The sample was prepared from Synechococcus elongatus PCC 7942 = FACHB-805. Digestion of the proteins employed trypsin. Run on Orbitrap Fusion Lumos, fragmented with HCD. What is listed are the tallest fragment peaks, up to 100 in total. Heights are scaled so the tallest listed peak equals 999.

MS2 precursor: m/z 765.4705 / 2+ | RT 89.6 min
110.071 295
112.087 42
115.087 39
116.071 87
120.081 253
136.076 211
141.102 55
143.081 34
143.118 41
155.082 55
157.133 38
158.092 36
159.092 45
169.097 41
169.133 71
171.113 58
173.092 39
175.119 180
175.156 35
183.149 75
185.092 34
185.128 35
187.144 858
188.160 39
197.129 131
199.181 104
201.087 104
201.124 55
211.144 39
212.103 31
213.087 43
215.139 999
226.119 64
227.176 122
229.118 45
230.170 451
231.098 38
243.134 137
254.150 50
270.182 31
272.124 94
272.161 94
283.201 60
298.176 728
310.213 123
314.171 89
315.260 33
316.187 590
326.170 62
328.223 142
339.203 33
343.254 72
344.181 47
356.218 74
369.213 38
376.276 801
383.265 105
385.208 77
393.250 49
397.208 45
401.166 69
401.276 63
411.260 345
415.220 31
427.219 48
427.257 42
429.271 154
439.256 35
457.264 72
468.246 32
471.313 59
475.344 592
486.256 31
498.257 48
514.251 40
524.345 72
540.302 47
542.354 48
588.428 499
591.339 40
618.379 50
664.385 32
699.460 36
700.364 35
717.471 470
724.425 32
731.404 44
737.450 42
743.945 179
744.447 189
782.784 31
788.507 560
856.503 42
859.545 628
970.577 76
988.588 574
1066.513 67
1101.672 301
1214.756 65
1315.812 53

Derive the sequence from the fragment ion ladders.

Given a precursor m/z of 765.4705 and a charge of 2+, the neutral mass equals 1528.926 Da.

y ions in order from the C-terminus, measured from water plus a proton (19.018):
y1 376.276: +357.258 = K(+229.16)
y2 475.344: +99.068 = V
y3 588.428: +113.084 = L/I
y4 717.471: +129.043 = E
y5 788.507: +71.036 = A
y6 859.545: +71.038 = A
y7 988.588: +129.043 = E
y8 1101.672: +113.084 = L/I
y9 1214.756: +113.084 = L/I
y10 1315.812: +101.056 = T
From the last y ion to the intact peptide (MH+): 214.12 = perhaps L/I + T (order unknown)

b ions: N-terminus first, starting mass one proton (1.007):
b2 215.139: +214.132 = perhaps L/I + T (order unknown)
b3 316.187: +101.048 = T
b4 429.271: +113.084 = L/I
b5 542.354: +113.083 = L/I

Putting the steps together: [214.132 Da]TLLEAAELVK[+229.1629]. This is not a full sequence. I and L are not distinguished.

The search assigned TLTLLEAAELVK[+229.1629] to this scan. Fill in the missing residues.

- TL: calculated 214.132, observed 214.132
Peptide mass: 1528.928 Da (calculated).

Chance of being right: 99%
Ions assigned:
mz,ion
215.139,b2
187.144,a2
376.276,y1
298.176,b3-H2O
859.545,y6
475.344,y2
316.187,b3
988.588,y7
788.507,y5
588.428,y3
717.471,y4
230.170,cleaved tag
411.260,b4-H2O
1101.672,y8
429.271,b4
328.223,internal LTL
243.134,internal LE
197.129,b2-H2O
310.213,internal LTL-H2O
227.176,internal LL
199.181,internal LL-CO
201.087,internal EA
272.124,internal EAA
314.171,internal LEA
385.208,internal LEAA
970.577,y7-H2O
356.218,internal LLE
524.345,b5-H2O
457.264,internal TLLE
401.166,internal EAAE
1214.756,y9
401.276,a4
1315.812,y10
542.354,b5
427.257,internal LLEA
115.087,internal AA-CO
173.092,internal EA-CO
699.460,y4-H2O
143.081,internal AA
724.425,b7-H2O